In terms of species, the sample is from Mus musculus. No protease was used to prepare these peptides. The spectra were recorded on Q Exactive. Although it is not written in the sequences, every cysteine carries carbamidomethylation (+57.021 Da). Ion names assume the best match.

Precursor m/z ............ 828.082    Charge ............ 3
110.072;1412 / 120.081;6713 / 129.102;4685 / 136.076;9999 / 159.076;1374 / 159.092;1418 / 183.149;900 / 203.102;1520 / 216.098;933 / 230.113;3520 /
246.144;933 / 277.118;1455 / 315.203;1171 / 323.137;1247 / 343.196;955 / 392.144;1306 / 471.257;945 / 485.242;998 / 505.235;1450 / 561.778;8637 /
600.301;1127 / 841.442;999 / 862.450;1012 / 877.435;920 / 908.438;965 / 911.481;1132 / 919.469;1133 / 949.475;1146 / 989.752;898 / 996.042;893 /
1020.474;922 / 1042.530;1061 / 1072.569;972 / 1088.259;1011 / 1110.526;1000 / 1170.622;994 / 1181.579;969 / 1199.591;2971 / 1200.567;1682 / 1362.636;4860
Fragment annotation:
246.144  y(2) +NL
908.438  y(8)
159.076  b(2) +SA
230.113  b(3) +A
343.196  b(4) +I
471.257  b(6) +GA
841.442  b(9) +LQE
1199.591  b(13)
1362.636  b(14) +Y
1110.526  b(12)-H2O
1181.579  b(13)-H2O
315.203  a(4)
216.098  int TN
277.118  int FE
392.144  int FED
120.081  Imm-F
136.076  Imm-Y
Sequence: SAAIGALQEASEAYLVGLFEDTNL
Probability: 90%
Also possible: n/a
Modified residues: none; Calculated mass: 2481.2275 Da; Explained intensity: 52%; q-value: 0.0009